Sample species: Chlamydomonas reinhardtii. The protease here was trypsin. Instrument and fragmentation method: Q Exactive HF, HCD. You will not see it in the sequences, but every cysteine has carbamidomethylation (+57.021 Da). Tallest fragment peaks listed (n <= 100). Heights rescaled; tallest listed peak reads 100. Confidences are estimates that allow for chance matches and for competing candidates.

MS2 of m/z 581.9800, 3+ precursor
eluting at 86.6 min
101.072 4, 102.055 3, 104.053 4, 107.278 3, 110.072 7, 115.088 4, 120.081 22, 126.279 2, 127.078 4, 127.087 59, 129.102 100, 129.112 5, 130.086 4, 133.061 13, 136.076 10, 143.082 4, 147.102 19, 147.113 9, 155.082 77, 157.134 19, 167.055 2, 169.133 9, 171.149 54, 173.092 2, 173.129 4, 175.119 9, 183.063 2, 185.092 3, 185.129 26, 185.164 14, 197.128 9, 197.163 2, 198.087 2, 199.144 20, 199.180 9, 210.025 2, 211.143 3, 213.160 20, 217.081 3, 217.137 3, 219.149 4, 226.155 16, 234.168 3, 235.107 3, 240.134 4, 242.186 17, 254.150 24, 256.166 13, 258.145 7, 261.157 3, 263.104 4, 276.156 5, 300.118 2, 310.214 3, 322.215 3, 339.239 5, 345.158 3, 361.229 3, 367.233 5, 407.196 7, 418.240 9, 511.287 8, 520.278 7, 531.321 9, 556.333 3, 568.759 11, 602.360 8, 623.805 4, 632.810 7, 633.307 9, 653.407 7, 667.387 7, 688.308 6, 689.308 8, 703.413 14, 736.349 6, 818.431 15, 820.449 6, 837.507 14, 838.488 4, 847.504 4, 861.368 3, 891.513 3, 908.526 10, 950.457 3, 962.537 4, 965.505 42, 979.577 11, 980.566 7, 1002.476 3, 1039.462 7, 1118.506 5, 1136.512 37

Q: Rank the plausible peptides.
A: GPVILKPSDTSELMEK [99%]

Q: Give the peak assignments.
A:
102.055 → imm E
104.053 → imm M
127.087 → a2
129.102 → y1-H2O
130.086 → y1-NH3
147.113 → y1
155.082 → b2
226.155 → a3
254.150 → b3
258.145 → y2-H2O
276.156 → y2
300.118 → PSD internal
310.214 → PVI internal
339.239 → a4
367.233 → b4
407.196 → y3
520.278 → y4
568.759 → y10++
623.805 → y11-H2O++
632.810 → y11++
633.307 → y11++ isotope
736.349 → y6
1039.462 → y9
1118.506 → y10-H2O
1136.512 → y10
Probably mixed in: VVFDTALTAAR (2+, m/z 582.33): y1 175.119, b2 199.144, y4 418.240, y5 531.321, y6 602.360, y7 703.413, y8 818.431, y9 965.505